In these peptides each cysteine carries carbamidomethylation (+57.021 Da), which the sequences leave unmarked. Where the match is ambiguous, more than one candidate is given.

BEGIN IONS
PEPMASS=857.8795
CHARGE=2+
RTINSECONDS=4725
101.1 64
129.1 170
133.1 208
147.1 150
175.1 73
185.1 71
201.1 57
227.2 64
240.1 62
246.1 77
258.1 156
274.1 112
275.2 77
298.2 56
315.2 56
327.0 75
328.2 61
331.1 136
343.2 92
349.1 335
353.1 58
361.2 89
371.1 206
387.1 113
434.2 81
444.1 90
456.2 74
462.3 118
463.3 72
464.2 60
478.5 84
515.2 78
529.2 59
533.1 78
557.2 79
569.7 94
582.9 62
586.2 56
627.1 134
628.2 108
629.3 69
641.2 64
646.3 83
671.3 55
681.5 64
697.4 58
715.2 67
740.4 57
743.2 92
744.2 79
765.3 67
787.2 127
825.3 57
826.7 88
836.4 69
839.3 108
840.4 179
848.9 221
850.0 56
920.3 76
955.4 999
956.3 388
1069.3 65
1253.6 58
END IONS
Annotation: 175.1 -> y1, 787.2 -> y6, 955.4 -> y8, 478.5 -> y8++, 1069.3 -> y9, 1253.6 -> y11, 462.3 -> b4, 646.3 -> b6, 444.1 -> b4-H2O, 557.2 -> b5-H2O, 743.2 -> b7-NH3, 839.3 -> b8-H2O, 840.4 -> b8-NH3, 434.2 -> a4, 331.1 -> y3-H2O or b3-H2O, 349.1 -> y3 or b3, 627.1 -> y5 or y11++, 848.9 -> parent-H2O++, 956.3 -> y8 M+1
Plausible peptides:
  TSCLLANPACYDSSR (prob. 0.99)
PTMs: only the fixed ones
Molecular formula: C69H111N21O26S2
Calculated mass: 1713.7451 Da
Precursor mass error: -0.4 ppm
Source protein: Nesprin-2 (Syne2, Q6ZWQ0)
Position in protein: 3794-3808
Organism: Mus musculus
Neutral mass: 1713.744 Da
Residues whose order the peaks leave open: T1-L4, L5-A6, P8-A9, C10-S14

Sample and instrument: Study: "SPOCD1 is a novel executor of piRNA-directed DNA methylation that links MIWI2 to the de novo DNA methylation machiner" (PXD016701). Source species: Mus musculus. Recorded for this sample: material: foetal testis; time: embryonic day 16.5; genotype: Spocd1 HA-tagged (Spocd1HA/+); treatment: benzonase; extract: anti-HA immunoprecipitation. Digestion of the proteins employed trypsin. The instrument was Orbitrap Fusion Lumos, and the fragmentation method was HCD. Fragment masses are of low resolution, good to about 0.5 m/z.